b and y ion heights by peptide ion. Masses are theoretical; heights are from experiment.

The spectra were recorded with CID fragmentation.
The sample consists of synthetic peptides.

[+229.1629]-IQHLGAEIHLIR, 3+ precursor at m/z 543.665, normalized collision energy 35
{175.119, 8} (y1)
{269.677, 9} (y4²⁺)
{288.203, 7} (y2)
{304.690, 70} (b3²⁺)
{326.219, 6} (y5²⁺)
{343.254, 7} (b1)
{361.232, 41} (b4²⁺)
{389.742, 35} (b5²⁺)
{390.740, 20} (y6²⁺)
{401.287, 17} (y3)
{425.261, 25} (b6²⁺)
{426.259, 14} (y7²⁺)
{454.769, 16} (y8²⁺)
{471.313, 53} (b2)
{489.782, 89} (b7²⁺)
{511.311, 72} (y9²⁺)
{579.841, 3} (y10²⁺)
{608.372, 100} (b3)
{614.854, 26} (b9²⁺)
{643.870, 2} (y11²⁺)
{651.430, 29} (y5)
{671.396, 26} (b10²⁺)
{721.456, 8} (b4)
{727.938, 16} (b11²⁺)
{778.477, 1} (b5)
{780.473, 23} (y6)
{849.514, 2} (b6)
{851.510, 16} (y7)
{908.531, 94} (y8)
{978.557, 5} (b7)
{1021.615, 9} (y9)
{1091.641, 5} (b8)

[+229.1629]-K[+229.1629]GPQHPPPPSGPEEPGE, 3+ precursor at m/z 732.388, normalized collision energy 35
{302.135, 10} (y3)
{503.814, 12} (b5²⁺)
{552.340, 1} (b6²⁺)
{657.273, 1} (y6)
{714.294, 1} (y7)
{741.502, 1} (b3)
{769.946, 5} (b11²⁺)
{882.994, 10} (b13²⁺)
{947.515, 100} (b14²⁺)
{1006.620, 5} (b5)
{1189.537, 3} (y12)

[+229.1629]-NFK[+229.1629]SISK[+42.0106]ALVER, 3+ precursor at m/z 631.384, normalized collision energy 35
{304.162, 2} (y2)
{344.213, 8} (b1)
{403.230, 4} (y3)
{424.773, 14} (b3²⁺)
{468.289, 16} (b4²⁺)
{491.282, 5} (b2)
{516.314, 9} (y4)
{524.831, 21} (b5²⁺)
{568.347, 20} (b6²⁺)
{587.351, 10} (y5)
{653.400, 36} (b7²⁺)
{688.919, 100} (b8²⁺)
{701.435, 10} (y10²⁺)
{745.461, 76} (b9²⁺)
{757.457, 7} (y6)
{774.969, 24} (y11²⁺)
{794.995, 34} (b10²⁺)
{844.489, 27} (y7)
{848.539, 1} (b3)
{859.516, 58} (b11²⁺)
{935.571, 2} (b4)
{957.573, 4} (y8)
{1044.605, 7} (y9)
{1048.656, 2} (b5)
{1135.688, 2} (b6)